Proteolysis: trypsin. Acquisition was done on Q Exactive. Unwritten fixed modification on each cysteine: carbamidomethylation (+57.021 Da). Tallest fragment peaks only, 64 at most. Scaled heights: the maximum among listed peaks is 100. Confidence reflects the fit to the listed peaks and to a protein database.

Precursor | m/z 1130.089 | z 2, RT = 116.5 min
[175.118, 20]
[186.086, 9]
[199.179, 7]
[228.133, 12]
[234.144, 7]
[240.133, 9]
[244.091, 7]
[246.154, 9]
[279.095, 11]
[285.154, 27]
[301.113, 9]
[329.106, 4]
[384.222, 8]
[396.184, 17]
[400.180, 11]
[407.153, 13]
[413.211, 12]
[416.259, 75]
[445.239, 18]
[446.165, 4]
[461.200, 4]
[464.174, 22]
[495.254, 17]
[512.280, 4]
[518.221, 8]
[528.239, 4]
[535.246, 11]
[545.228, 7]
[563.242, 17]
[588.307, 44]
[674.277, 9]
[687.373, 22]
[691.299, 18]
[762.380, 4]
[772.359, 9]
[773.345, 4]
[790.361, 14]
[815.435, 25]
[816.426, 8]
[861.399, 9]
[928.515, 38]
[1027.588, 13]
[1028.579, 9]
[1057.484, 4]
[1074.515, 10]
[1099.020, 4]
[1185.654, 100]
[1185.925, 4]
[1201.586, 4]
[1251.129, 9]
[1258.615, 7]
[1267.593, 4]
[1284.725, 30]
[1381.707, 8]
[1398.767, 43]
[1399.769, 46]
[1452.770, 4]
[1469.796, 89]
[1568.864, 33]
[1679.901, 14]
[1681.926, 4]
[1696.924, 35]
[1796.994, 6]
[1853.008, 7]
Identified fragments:
| m/z | ion |
|---|---|
| 175.118 | y1 |
| 246.154 | y2 |
| 416.259 | y4 |
| 588.307 | y6 |
| 687.373 | y7 |
| 815.435 | y8 |
| 928.515 | y9 |
| 1027.588 | y10 |
| 1185.654 | y12 |
| 1284.725 | y13 |
| 1398.767 | y14 |
| 1469.796 | y15 |
| 1568.864 | y16 |
| 1696.924 | y17 |
| 1853.008 | y19 |
| 279.095 | b2 |
| 407.153 | b3 |
| 464.174 | b4 |
| 563.242 | b5 |
| 691.299 | b6 |
| 790.361 | b7 |
| 861.399 | b8 |
| 1074.515 | b10 |
| 1452.770 | y15-17 |
| 1679.901 | y17-17 |
| 446.165 | b4-18 |
| 545.228 | b5-18 |
| 674.277 | b6-17 |
| 772.359 | b7-18 |
| 773.345 | b7-17 |
| 1057.484 | b10-17 |
| 535.246 | a5 |
| 186.086 | QG internal |
| 228.133 | VQ internal |
| 244.091 | DQ internal |
| 285.154 | QGV internal |
| 301.113 | DQG internal |
| 384.222 | GVQV internal |
| 400.180 | DQGV internal |
| 413.211 | QGVQ internal |
| 1399.769 | y14 13C |
Proposed sequence: YDQGVQVANVGTVLQVGDGIAR
Estimated confidence: firm, 99%
Could also be: -
Molecular formula: C97H159N29O33
Monoisotopic mass: 2258.1655 Da
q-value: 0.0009
Neutral mass: 2258.163 Da
Order not shown by the fragments: Y1-D2, G11-T12, G17-D18, G19-I20